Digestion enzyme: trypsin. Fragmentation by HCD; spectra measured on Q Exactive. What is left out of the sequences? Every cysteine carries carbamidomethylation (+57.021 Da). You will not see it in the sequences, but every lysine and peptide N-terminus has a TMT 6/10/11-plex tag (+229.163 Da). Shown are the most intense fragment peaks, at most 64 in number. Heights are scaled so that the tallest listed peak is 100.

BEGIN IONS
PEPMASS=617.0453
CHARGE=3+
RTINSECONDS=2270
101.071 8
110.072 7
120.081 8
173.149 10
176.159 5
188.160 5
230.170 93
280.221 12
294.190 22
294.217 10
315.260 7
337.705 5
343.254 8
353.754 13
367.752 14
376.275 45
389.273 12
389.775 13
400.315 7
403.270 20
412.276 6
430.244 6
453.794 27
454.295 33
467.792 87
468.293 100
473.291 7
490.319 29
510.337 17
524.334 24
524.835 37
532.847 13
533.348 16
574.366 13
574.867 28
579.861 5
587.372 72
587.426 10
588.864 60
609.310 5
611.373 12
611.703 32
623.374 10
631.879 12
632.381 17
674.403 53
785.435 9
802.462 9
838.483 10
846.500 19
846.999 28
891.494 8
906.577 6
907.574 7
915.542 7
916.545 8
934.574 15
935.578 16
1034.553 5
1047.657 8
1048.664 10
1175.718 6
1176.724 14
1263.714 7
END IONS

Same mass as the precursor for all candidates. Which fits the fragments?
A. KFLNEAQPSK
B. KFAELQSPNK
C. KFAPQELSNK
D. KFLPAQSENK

B

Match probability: 99%
What each peak is: 101.071 (immonium Q), 120.081 (immonium F), 230.170 (intact tag), 294.190 (y3^2), 294.217 (b1^2), 337.705 (y4^2), 367.752 (b2^2), 376.275 (y1), 403.270 (b3^2), 467.792 (b4^2), 468.293 (b4^2 M+1), 473.291 (y2-17), 490.319 (y2), 524.334 (b5^2), 587.372 (y3), 587.426 (b1), 611.373 (prec-17^3), 631.879 (b7^2), 632.381 (b7^2 M+1), 674.403 (y4), 785.435 (y5-17), 802.462 (y5), 906.577 (a4), 915.542 (y6), 934.574 (b4), 935.578 (b4 M+1), 1047.657 (b5), 1048.664 (b5 M+1), 1175.718 (b6)